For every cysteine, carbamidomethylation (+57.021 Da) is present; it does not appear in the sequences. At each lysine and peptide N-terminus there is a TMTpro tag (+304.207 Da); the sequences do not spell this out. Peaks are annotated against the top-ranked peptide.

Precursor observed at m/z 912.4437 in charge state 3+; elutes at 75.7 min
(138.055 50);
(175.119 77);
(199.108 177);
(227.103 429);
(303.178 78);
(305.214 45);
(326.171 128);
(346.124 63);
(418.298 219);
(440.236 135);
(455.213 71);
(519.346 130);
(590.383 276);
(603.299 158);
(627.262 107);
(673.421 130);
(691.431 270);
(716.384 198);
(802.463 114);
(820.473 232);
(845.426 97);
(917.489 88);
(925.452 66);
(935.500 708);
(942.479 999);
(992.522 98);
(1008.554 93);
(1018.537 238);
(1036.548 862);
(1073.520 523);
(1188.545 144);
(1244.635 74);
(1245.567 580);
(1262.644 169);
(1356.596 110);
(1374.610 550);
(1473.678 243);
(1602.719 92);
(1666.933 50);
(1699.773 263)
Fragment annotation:
175.12 y1
199.11 internal-TP
227.10 internal-PE
303.18 y2
305.21 cleaved tag
326.17 internal-PEV
346.12 internal-TED
418.30 b1
440.24 y3
455.21 internal-PEVE
519.35 b2
590.38 b3
603.30 y4
627.26 internal-PEVEGD
673.42 b4-H2O
691.43 b4
716.38 y5
802.46 b5-H2O
820.47 b5
845.43 y6
917.49 b6-H2O
925.45 y7-NH3
935.50 b6
942.48 y7
1008.55 a7
1018.54 b7-H2O
1036.55 b7
1073.52 y8
1188.55 y9
1244.64 b9-H2O
1245.57 y10
1262.64 b9
1356.60 y11-H2O
1374.61 y11
1473.68 y12
1602.72 y13
1699.77 y14
Interpretation: ITATEDTPEVEGDMPELYHQR
Certainty: 99%
Could also be: none close
Formula: C111[13C]7H184N28[15N]2O42S
Precursor error: +0.4 ppm
Share of listed intensity explained: 98%
Bonds covered: 20 of 20
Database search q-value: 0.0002
From protein: KIF-binding protein (Kifbp, Q4G074)
Protein positions: 282-302
Species: Rattus norvegicus
Observed mass: 2734.309 Da

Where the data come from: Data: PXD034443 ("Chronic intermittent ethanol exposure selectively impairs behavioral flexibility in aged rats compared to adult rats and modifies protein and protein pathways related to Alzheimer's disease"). Sample organism: Rattus norvegicus. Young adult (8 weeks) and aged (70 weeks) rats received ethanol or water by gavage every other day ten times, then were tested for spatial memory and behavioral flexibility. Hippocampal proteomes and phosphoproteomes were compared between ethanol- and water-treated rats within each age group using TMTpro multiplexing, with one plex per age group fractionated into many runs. Protease for the digest: trypsin. Run on Q Exactive HF.